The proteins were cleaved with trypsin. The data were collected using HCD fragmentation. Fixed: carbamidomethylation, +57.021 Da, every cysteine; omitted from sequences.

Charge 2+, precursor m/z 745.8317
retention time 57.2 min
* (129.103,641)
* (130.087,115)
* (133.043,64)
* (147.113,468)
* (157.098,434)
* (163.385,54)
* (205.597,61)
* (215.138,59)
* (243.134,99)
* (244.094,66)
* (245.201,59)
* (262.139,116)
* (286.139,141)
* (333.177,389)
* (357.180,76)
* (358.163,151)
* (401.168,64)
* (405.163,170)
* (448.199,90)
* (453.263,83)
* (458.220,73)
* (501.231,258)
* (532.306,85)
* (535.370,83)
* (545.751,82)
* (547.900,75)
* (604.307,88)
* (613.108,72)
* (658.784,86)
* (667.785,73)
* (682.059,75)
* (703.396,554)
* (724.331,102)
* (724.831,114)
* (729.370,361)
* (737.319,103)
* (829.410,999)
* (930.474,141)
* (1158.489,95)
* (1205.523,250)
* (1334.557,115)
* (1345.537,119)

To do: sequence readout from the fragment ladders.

The 2+ precursor at m/z 745.8317 corresponds to a neutral mass of 1489.649 Da.

Beginning at water plus a proton (19.018), read the y ions from the C-terminus:
y1 147.113: +128.095 = K
y2 262.139: +115.026 = D
y3 333.177: +71.038 = A
y4 448.199: +115.022 = D
y5 604.307: +156.108 = R
y7 829.410: +225.103 = a gap that could be P + Q
y8 930.474: +101.064 = T
y10 1205.523: +275.049 = a gap that could be C(+57.02) + D
y11 1334.557: +129.034 = E
Beyond the last y ion, up to the whole peptide (MH+): 156.10 = a gap that could be R, or G + V

The b ions, taken from the N-terminus, build up from a proton (1.007):
b(n) 157.098: +156.091 = a gap that could be R, or G + V
b(n) 286.139: +129.041 = E
b(n) 401.168: +115.029 = D
b(n) 1158.489: +757.321 = a stretch that the mass alone does not identify
Mass difference, last b ion to MH+ minus H2O: 314.16 = a gap that could be K + W, or Q + W

Given the precursor mass, the b ion at 401.168 and the y ion at 930.474 break bonds that are 160.02 apart: C(+57.02)

The steps fix <156.091>EDCT<225.103>RDADK, where a mass stands for residues that they leave open.

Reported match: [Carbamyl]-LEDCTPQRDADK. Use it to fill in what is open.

156.091 Da is [Carbamyl]-L, whose residues add up to 156.090.
225.103 Da is PQ, whose residues add up to 225.111.
Whole peptide: calculated 1489.647 Da, measured 1489.649.

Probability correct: 0.99
Peak annotations:
y(1) 147.113
y(2) 262.139
y(3) 333.177
y(4) 448.199
y(5) 604.307
y(7) 829.410
y(8) 930.474
y(9)(2+) 545.751
y(10) 1205.523
y(11) 1334.557
y(11)(2+) 667.785
b(1) 157.098
b(2) 286.139
b(3) 401.168
b(9) 1158.489
y(1)-17 130.087
y(11)-18(2+) 658.784
a(1) 129.103
parent-17(2+) 737.319
imm(C(cam)) 133.043